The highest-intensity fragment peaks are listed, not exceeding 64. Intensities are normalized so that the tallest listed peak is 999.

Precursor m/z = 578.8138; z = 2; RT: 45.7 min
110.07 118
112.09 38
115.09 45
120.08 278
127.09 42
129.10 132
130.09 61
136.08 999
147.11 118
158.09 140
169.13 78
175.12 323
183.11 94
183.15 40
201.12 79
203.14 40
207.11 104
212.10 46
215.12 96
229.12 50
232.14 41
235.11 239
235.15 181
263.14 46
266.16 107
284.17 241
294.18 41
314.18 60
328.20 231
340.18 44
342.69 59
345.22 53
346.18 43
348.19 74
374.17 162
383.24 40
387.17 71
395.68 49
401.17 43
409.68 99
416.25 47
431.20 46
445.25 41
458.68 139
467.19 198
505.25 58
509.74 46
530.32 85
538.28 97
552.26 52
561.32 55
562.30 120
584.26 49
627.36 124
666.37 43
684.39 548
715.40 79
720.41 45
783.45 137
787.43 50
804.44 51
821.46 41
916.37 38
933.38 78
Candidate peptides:
1. (pyro)-QVYVGPFVHK (prob. 0.99)
Modifications: cyclisation to pyroglutamate on the N-terminus; Molecular formula: C57H81N13O13; Explained intensity: 50%; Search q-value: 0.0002; Observed mass: 1155.613 Da; Order taken from the database: Q1-Y3, P6-F7
Identified fragments: 110.07 = immonium H; 120.08 = immonium F; 129.10 = y1-H2O; 130.09 = y1-NH3; 136.08 = immonium Y; 147.11 = y1; 183.11 = a2; 235.15 = internal VY-CO; 263.14 = internal VY; 266.16 = y2-H2O; 284.17 = y2; 314.18 = y5²⁺; 342.69 = y6²⁺; 346.18 = a3; 374.17 = b3; 383.24 = y3; 627.36 = y5; 684.39 = y6; 783.45 = y7

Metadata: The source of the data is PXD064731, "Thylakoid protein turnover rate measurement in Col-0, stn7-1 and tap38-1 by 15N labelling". Taxon: Arabidopsis thaliana. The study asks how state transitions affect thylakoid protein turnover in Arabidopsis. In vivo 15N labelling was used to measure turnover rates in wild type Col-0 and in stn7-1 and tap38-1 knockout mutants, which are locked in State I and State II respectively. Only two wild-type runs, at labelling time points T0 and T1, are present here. The sample: strain: Col-0; genotype: wild type; treatment: 15N metabolic labelling. Proteolysis: trypsin. Spectra were recorded on Orbitrap Exploris 240 using HCD fragmentation.